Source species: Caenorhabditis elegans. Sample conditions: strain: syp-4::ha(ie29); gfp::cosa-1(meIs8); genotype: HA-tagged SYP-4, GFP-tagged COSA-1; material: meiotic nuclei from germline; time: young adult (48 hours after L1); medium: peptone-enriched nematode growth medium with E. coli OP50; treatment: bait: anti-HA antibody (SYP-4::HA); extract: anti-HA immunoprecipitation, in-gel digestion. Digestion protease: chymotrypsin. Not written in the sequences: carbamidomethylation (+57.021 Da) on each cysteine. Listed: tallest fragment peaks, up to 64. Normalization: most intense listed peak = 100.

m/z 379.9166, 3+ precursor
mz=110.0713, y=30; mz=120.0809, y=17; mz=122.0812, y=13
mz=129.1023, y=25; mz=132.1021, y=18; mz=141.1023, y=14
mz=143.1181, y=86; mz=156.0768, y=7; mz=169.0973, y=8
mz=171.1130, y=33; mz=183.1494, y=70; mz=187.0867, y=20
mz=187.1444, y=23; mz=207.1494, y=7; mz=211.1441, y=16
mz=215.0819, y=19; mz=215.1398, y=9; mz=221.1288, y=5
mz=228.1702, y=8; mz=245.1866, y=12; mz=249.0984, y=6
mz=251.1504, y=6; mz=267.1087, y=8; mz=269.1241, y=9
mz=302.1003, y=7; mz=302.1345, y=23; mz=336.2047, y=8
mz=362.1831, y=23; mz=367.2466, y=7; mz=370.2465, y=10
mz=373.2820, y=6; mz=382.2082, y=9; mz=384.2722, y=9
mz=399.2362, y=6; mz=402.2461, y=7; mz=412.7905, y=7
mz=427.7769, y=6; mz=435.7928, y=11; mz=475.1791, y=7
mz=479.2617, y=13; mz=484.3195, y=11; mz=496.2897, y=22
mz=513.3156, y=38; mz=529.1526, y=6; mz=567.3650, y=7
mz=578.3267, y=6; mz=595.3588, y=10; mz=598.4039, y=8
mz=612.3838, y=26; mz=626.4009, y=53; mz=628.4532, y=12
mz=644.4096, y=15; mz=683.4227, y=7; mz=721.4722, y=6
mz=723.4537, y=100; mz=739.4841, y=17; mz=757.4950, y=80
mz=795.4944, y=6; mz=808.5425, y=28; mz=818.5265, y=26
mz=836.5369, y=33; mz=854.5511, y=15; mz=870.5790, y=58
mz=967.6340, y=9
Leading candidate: VAPIERVKLL
Conf.: more likely than not, 80%
Competing matches: VAPIERVKIL, less likely, 20%
These differ only by I and L, which have the same mass.
Fragment matches, taking the likeliest candidate:
* 723.4537 = PIERVK internal
* 143.1181 = a2
* 757.4950 = y6
* 870.5790 = y7
* 513.3156 = ERVK internal
* 171.1130 = b2
* 187.1444 = y3++
* 496.2897 = PIER internal
* 132.1021 = y1
* 739.4841 = y6-H2O
* 628.4532 = y5
* 245.1866 = y2
* 435.7928 = y7++
* 484.3195 = y8++
* 595.3588 = PIERV internal
* 370.2465 = y6-H2O++
* 384.2722 = RVK internal
* 967.6340 = y8
* 399.2362 = IER internal
* 373.2820 = y3